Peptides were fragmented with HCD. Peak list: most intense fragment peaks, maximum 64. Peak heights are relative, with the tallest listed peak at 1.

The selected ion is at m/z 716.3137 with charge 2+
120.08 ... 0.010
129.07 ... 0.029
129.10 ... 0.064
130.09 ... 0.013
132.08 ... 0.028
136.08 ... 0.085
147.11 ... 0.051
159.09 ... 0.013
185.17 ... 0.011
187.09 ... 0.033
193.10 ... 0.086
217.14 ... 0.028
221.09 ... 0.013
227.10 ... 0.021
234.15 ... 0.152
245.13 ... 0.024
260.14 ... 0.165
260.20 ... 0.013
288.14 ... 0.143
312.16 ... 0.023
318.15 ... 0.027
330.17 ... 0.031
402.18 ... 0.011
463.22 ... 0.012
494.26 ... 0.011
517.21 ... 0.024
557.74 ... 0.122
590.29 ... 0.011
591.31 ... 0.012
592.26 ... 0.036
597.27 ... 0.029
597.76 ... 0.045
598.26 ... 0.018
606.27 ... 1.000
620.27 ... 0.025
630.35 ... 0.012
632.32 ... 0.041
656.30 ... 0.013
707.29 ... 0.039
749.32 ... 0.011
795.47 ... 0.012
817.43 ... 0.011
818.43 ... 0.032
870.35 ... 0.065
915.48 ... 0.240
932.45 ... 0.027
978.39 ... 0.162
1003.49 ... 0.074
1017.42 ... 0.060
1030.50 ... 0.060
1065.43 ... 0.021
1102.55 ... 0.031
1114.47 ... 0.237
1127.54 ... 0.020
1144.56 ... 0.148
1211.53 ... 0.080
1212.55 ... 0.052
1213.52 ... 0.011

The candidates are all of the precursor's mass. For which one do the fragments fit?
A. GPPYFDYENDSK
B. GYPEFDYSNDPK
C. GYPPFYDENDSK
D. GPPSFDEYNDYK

The answer is C. Count of matched b and y ions: 6 for A, 7 for B, 13 for C and 1 for D.

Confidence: 99%
Matched peaks: F immonium 120.08, y1-H2O 129.10, y1-NH3 130.09, Y immonium 136.08, y1 147.11, a2 193.10, internal PF-CO 217.14, b2 221.09, y2 234.15, internal PF 245.13, b3 318.15, y4 463.22, y9(2+) 557.74, y5 592.26, y10-H2O(2+) 597.27, y10(2+) 606.27, internal PPFYD 620.27, y6 707.29, internal PPFYDE 749.32, y7 870.35, y8 1017.42, b9-H2O 1065.43, y9 1114.47, y10 1211.53